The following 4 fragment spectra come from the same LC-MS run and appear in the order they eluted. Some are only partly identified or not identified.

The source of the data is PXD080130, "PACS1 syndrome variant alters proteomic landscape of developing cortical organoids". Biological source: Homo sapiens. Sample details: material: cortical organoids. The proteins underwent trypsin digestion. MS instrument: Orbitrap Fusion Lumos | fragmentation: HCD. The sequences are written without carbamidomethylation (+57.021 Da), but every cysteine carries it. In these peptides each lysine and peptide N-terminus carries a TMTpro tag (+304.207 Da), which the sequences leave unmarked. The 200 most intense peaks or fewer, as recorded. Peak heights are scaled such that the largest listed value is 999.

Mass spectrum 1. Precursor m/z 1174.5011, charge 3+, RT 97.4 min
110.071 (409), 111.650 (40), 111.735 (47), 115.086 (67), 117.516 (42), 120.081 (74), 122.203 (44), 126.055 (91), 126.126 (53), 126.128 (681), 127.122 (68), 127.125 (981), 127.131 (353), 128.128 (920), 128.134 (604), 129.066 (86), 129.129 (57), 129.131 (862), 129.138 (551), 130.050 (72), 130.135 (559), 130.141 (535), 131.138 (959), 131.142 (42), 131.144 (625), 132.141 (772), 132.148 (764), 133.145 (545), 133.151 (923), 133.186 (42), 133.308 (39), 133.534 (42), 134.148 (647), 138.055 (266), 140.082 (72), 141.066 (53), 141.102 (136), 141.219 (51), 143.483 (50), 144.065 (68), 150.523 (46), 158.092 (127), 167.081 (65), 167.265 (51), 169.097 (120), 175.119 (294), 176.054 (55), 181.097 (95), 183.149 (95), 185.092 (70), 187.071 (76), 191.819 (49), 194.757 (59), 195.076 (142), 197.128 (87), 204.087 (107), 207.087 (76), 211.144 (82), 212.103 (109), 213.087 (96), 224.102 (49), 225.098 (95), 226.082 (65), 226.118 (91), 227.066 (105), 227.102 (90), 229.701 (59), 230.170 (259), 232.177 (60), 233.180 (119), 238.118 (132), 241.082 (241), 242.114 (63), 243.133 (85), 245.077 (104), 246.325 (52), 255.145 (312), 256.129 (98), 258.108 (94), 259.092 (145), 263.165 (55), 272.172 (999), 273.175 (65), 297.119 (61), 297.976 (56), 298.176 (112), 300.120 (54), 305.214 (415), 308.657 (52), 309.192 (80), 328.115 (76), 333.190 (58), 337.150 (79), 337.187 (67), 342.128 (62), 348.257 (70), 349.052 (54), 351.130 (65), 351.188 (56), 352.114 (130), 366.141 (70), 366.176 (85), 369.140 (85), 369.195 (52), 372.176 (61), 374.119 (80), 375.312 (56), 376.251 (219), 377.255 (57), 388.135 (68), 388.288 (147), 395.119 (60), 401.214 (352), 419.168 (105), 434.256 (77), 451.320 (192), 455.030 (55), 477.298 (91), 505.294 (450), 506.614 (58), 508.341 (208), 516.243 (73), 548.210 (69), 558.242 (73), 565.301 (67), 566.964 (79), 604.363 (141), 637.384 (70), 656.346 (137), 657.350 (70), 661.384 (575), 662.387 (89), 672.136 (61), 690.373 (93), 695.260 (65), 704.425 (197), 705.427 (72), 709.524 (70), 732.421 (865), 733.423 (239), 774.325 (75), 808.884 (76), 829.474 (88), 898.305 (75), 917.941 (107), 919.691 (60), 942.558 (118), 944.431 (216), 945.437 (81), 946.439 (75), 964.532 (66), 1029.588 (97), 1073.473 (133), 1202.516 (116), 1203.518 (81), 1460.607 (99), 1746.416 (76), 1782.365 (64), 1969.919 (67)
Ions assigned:
110.07	immonium H
126.13	tag reporter
126.13	tag reporter
127.12	tag reporter
127.13	tag reporter
127.13	tag reporter
128.13	tag reporter
128.13	tag reporter
129.07	int(GA)
129.13	tag reporter
129.13	tag reporter
129.14	tag reporter
130.14	tag reporter
130.14	tag reporter
131.14	tag reporter
131.14	tag reporter
131.14	tag reporter
132.14	tag reporter
132.15	tag reporter
133.15	tag reporter
133.15	tag reporter
134.15	tag reporter
141.10	int(AP-CO)
158.09	y(1)-NH3
167.08	int(SP-H2O)
169.10	int(AP)
175.12	y(1)
183.15	int(PL-CO)
185.09	int(SP)
187.07	int(EG)
211.14	int(PL)
213.09	int(PD)
226.12	int(GAP)
227.07	int(ED-H2O)
227.10	int(EP)
241.08	int(EE-H2O)
243.13	int(LE)
245.08	int(ED)
255.15	y(2)-NH3
259.09	int(EE)
272.17	y(2)
273.18	y(2) isotope
298.18	int(PLS)
300.12	int(SPD)
305.21	intact tag
342.13	int(DEP)
348.26	a(1)
372.18	int(LEE)
374.12	int(EED)
376.25	b(1)
377.26	b(1) isotope
388.14	int(EEE)
401.21	y(3)
477.30	a(2)
505.29	b(2)
516.24	y(4)
604.36	b(3)
661.38	b(4)
662.39	b(4) isotope
704.43	a(5)
705.43	a(5) isotope
732.42	b(5)
733.42	b(5) isotope
774.33	y(6)
829.47	b(6)
917.94	b(15)-H3PO4 2+
942.56	b(7)
944.43	y(8)
945.44	y(8) isotope
946.44	y(8) 2nd isotope
1029.59	b(8)
1073.47	y(9)
1202.52	y(10)
1203.52	y(10) isotope
1460.61	y(12)
Call: AEVGAPLSPDHS[Phospho]EEEEEEEEGLEEDEPR
Estimated probability: 75%
Alternatives: AEVGAPLS[Phospho]PDHSEEEEEEEEGLEEDEPR (25%)
Protein match: Sarcoplasmic reticulum histidine-rich calcium-binding protein (HRC, P23327); Position in protein: 556-583

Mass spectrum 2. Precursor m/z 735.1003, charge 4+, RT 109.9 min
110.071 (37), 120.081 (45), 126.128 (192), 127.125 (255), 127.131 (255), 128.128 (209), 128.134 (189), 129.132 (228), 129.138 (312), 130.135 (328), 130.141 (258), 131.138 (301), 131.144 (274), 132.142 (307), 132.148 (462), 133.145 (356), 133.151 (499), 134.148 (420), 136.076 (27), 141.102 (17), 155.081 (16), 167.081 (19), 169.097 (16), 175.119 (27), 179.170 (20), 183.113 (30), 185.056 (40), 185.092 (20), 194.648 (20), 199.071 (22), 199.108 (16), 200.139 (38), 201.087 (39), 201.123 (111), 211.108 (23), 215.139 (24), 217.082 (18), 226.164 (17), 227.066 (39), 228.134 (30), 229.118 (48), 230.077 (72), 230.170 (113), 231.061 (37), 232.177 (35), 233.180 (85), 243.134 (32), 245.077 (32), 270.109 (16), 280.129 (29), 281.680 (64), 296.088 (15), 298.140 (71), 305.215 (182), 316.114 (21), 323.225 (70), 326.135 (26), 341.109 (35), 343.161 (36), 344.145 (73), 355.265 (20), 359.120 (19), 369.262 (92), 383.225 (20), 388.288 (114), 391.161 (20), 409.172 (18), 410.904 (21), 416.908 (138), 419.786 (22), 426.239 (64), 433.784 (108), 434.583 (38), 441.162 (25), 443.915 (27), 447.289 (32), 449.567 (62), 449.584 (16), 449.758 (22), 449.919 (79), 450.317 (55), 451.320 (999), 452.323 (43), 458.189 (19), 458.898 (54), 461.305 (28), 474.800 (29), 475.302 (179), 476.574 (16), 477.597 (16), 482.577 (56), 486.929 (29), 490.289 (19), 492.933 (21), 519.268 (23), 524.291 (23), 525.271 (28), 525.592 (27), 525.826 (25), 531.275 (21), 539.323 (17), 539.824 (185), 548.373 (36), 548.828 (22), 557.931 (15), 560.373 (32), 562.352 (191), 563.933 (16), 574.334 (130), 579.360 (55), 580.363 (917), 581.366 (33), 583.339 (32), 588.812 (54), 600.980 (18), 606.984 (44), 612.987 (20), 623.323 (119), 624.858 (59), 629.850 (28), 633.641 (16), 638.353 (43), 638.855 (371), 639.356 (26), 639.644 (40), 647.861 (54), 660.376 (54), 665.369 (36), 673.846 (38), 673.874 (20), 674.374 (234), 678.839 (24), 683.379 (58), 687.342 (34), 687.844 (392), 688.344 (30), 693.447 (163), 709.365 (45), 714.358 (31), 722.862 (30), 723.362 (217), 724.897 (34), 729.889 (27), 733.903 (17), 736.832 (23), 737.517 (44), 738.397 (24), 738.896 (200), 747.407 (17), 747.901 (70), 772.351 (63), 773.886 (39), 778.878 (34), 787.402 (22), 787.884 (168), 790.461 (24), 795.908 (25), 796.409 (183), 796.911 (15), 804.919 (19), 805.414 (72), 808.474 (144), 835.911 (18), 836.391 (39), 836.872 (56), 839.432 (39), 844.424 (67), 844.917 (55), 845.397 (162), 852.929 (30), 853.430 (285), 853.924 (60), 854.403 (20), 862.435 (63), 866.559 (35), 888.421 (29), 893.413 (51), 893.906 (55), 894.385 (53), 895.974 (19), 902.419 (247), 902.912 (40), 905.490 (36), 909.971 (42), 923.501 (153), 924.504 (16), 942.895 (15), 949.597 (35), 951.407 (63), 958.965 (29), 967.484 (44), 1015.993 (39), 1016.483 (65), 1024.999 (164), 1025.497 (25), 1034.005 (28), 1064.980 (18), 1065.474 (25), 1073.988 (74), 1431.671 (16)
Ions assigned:
126.13	tag reporter
127.13	tag reporter
127.13	tag reporter
128.13	tag reporter
128.13	tag reporter
129.13	tag reporter
129.14	tag reporter
130.14	tag reporter
130.14	tag reporter
131.14	tag reporter
131.14	tag reporter
132.14	tag reporter
132.15	tag reporter
133.15	tag reporter
133.15	tag reporter
134.15	tag reporter
200.14	int(NL-CO)
201.09	int(EA)
201.12	int(LD-CO)
215.14	int(LE-CO)
217.08	int(ED-CO)
226.16	y(1) 2+
227.07	int(ED-H2O)
228.13	int(NL)
229.12	int(LD)
230.08	int(DN)
231.06	int(DD)
243.13	int(LE)
245.08	int(ED)
281.68	y(2)-H2O 2+
305.22	intact tag
316.11	int(AED)
341.11	int(EDN-H2O)
343.16	int(DNL)
344.15	int(LDD)
359.12	int(EDN)
369.26	b(1) 2+
433.78	b(2) 2+
451.32	y(1)
452.32	y(1) isotope
458.19	int(DNLD)
475.30	b(3)-H3PO4 2+
524.29	b(3) 2+
539.82	b(4)-H3PO4 2+
562.35	y(2)-H2O
580.36	y(2)
581.37	y(2) isotope
588.81	b(4) 2+
623.32	b(5)-H3PO4 2+
687.84	b(6)-H3PO4 2+
688.34	b(6)-H3PO4 2+ isotope
693.45	y(3)
723.36	b(7)-H3PO4 2+
736.83	b(6) 2+
737.52	b(1)
772.35	b(7) 2+
787.88	b(8)-H3PO4 2+
790.46	y(4)-H2O
808.47	y(4)
836.87	b(8) 2+
845.40	b(9)-H3PO4 2+
866.56	b(2)
894.39	b(9) 2+
902.42	b(10)-H3PO4 2+
905.49	y(5)-H2O
923.50	y(5)
924.50	y(5) isotope
942.90	b(10)-NH3 2+
949.60	b(3)-H3PO4
951.41	b(10) 2+
958.97	b(11)-H3PO4 2+
1016.48	b(12)-H3PO4 2+
1073.99	b(13)-H3PO4 2+
Call: KET[Phospho]ES[Phospho]EAEDNLDDLEK
Estimated probability: 99%
Precursor error: -1.4 ppm; Share of listed intensity explained: 66%; Bonds covered: 14 of 15; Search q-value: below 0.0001; Protein match: Serine/arginine repetitive matrix protein 1 (SRRM1, Q8IYB3); Position in protein: 870-885; Residues whose order the peaks leave open: S5-E6

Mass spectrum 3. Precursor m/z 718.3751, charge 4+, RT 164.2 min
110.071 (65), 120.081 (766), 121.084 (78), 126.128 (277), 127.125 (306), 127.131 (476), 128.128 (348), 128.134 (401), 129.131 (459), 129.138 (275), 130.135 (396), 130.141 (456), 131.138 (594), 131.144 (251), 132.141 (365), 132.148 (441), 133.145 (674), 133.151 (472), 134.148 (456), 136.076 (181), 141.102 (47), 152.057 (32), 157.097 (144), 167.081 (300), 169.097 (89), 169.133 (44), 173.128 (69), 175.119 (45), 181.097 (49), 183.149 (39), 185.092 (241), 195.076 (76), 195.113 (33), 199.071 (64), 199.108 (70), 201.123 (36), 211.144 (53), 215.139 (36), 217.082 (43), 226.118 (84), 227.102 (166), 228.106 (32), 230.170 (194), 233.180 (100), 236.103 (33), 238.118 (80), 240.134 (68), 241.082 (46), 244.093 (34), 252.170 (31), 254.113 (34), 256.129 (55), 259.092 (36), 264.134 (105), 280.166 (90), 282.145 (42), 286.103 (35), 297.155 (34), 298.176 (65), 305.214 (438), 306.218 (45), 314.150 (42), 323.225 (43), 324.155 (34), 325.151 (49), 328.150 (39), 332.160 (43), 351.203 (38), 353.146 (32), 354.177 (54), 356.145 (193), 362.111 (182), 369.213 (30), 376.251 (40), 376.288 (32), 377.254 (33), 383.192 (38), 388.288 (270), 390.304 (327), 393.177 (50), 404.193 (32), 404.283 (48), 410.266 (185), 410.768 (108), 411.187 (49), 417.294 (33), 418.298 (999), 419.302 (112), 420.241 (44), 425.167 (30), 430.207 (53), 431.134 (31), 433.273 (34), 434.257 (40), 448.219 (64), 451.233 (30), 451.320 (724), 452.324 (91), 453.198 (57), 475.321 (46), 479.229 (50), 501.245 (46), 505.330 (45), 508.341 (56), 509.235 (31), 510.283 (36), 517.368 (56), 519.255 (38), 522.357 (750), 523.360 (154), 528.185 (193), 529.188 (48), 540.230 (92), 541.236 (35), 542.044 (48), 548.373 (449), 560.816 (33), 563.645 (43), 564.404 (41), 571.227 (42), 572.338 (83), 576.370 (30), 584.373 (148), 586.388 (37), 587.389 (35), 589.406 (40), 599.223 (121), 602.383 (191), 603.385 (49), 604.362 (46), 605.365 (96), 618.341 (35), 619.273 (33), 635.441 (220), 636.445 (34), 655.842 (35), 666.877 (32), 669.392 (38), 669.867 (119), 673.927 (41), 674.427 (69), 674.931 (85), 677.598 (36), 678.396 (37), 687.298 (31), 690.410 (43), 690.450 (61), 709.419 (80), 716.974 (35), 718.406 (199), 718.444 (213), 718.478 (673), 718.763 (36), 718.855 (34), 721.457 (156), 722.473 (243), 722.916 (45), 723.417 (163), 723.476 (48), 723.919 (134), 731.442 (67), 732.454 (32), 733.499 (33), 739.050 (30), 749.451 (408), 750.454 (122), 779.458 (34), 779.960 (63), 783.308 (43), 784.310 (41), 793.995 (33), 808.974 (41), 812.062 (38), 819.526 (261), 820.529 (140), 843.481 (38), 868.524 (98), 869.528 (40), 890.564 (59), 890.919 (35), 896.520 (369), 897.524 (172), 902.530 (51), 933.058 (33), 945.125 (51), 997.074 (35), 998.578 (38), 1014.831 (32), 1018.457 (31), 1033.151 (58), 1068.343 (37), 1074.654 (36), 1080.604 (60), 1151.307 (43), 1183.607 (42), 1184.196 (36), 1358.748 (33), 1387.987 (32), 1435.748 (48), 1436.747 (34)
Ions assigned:
120.08	immonium F
121.08	immonium F isotope
126.13	tag reporter
127.13	tag reporter
127.13	tag reporter
128.13	tag reporter
128.13	tag reporter
129.13	tag reporter
129.14	tag reporter
130.14	tag reporter
130.14	tag reporter
131.14	tag reporter
131.14	tag reporter
132.14	tag reporter
132.15	tag reporter
133.15	tag reporter
133.15	tag reporter
134.15	tag reporter
141.10	int(AP-CO)
157.10	int(PS-CO)
167.08	int(PS-H2O)
169.10	int(AP)
173.13	int(SI-CO)
185.09	int(PS)
195.11	int(PP)
199.11	int(PE-CO)
201.12	int(SI)
227.10	int(PE)
228.11	int(PE) isotope
238.12	int(PSA-H2O)
241.08	int(EE-H2O)
256.13	int(PSA)
259.09	int(EE)
264.13	int(PSP-H2O)
280.17	int(PSI-H2O)
282.15	int(PSP)
298.18	int(PSI)
305.21	intact tag
306.22	intact tag isotope
314.15	int(PSF-H2O)
324.16	int(EPP)
332.16	int(PSF)
356.15	int(PEE)
362.11	int(PPS[Phospho])
369.21	int(APSI)
390.30	a(1)
410.27	y(5) 2+
410.77	y(5) 2+ isotope
411.19	int(PSPE)
418.30	b(1)
419.30	b(1) isotope
451.32	y(1)
452.32	y(1) isotope
453.20	int(PEEP)
479.23	int(PSFF)
505.33	y(2)-NH3
522.36	y(2)
523.36	y(2) isotope
540.23	int(PSPEE)
541.24	int(PSPEE) isotope
572.34	y(9)-H3PO4 2+
584.37	b(3)-H2O
602.38	b(3)
603.39	b(3) isotope
635.44	y(3)
636.45	y(3) isotope
669.39	y(11)-H3PO4 2+
721.46	a(4)
722.47	y(4)
723.48	y(4) isotope
731.44	b(4)-H2O
749.45	b(4)
750.45	b(4) isotope
819.53	y(5)
820.53	y(5) isotope
868.52	a(5)
869.53	a(5) isotope
890.56	y(6)
896.52	b(5)
897.52	b(5) isotope
1074.65	y(8)
1080.60	b(7)
1435.75	b(10)
1436.75	b(10) isotope
Call: IPSFFPSPEEPPS[Phospho]PSAPSIAK
Estimated probability: 85%
Alternatives: IPSFFPSPEEPPSPS[Phospho]APSIAK (10%)
Precursor error: -3.0 ppm; Share of listed intensity explained: 70%; Bonds covered: 13 of 20; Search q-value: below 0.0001; Protein match: A-kinase anchor protein 13 (AKAP13, Q12802); Position in protein: 2697-2717; Residues whose order the peaks leave open: P2-S3, P6-S7, P8-E10, P11-S13, P14-S15

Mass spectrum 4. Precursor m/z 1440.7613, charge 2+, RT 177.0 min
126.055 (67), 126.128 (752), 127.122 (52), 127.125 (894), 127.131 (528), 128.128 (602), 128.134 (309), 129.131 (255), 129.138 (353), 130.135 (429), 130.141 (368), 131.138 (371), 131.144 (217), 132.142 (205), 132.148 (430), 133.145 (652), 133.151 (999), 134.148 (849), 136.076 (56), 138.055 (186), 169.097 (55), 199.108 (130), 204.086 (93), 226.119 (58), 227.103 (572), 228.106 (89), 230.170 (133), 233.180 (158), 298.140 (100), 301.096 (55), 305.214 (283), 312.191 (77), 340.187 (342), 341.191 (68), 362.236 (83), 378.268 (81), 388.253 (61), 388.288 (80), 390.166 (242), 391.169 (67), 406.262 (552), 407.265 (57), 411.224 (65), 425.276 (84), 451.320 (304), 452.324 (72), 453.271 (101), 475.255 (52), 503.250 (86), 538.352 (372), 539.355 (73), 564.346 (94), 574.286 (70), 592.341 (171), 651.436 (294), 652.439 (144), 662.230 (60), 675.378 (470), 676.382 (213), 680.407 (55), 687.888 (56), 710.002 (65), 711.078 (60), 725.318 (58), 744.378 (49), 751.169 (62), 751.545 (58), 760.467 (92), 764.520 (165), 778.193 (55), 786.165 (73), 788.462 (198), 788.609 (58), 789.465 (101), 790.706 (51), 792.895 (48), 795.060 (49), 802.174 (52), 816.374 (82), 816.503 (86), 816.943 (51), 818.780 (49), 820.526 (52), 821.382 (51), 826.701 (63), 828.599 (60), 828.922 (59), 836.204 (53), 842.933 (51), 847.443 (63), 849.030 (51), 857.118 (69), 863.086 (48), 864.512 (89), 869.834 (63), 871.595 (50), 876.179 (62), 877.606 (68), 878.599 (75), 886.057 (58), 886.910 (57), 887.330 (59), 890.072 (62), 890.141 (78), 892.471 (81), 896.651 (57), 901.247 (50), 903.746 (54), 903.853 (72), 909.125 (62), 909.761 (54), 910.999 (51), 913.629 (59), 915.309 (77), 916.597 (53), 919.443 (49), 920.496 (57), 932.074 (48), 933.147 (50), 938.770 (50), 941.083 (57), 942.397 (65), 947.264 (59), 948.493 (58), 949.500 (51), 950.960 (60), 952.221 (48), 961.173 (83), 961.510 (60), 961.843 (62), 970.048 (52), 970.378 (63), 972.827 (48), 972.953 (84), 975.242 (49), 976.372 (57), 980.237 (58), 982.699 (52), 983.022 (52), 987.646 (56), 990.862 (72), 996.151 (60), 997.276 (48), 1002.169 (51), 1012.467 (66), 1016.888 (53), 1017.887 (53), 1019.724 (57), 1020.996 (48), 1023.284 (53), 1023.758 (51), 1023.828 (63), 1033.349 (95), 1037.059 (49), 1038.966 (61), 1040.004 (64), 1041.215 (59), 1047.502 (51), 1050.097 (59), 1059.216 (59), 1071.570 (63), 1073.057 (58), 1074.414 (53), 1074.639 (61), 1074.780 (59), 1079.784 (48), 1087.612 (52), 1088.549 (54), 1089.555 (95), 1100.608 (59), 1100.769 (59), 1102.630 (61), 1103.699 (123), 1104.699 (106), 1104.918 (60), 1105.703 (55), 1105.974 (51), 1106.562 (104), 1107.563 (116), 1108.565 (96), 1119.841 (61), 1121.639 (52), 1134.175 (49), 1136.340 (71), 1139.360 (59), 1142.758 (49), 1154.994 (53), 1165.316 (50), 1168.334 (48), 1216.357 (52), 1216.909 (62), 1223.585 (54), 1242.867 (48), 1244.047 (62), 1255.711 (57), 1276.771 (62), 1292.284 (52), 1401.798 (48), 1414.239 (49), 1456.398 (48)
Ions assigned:
126.13	tag reporter
127.12	tag reporter
127.13	tag reporter
127.13	tag reporter
128.13	tag reporter
128.13	tag reporter
129.13	tag reporter
129.14	tag reporter
130.14	tag reporter
130.14	tag reporter
131.14	tag reporter
131.14	tag reporter
132.14	tag reporter
132.15	tag reporter
133.15	tag reporter
133.15	tag reporter
134.15	tag reporter
136.08	immonium Y
298.14	int(APE)
305.21	intact tag
340.19	int(PEI)
341.19	int(PEI) isotope
378.27	a(1)
390.17	int(PEY)
391.17	int(PEY) isotope
406.26	b(1)
407.27	b(1) isotope
411.22	int(LAPE)
451.32	y(1)
452.32	y(1) isotope
453.27	int(PEII)
503.25	int(PEYL)
538.35	y(2)
539.36	y(2) isotope
564.35	a(2)
574.29	int(PEYLA)
592.34	b(2)
651.44	y(3)
652.44	y(3) isotope
675.38	b(3)-H3PO4
676.38	b(3)-H3PO4 isotope
764.52	y(4)
788.46	b(4)-H3PO4
789.47	b(4)-H3PO4 isotope
877.61	y(5)
948.49	b(5)-H3PO4
949.50	b(5)-H3PO4 isotope
1103.70	y(7)
1104.70	y(7) isotope
1105.70	y(7) 2nd isotope
1106.56	b(7)-H3PO4
1107.56	b(7)-H3PO4 isotope
1108.57	b(7)-H3PO4 2nd isotope
Call: TWT[Phospho]LCGTPEYLAPEIILSK
Estimated probability: 95%
Precursor error: +1.4 ppm; Share of listed intensity explained: 59%; Bonds covered: 8 of 18; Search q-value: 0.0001; Residues whose order the peaks leave open: T3-A12, P13-E14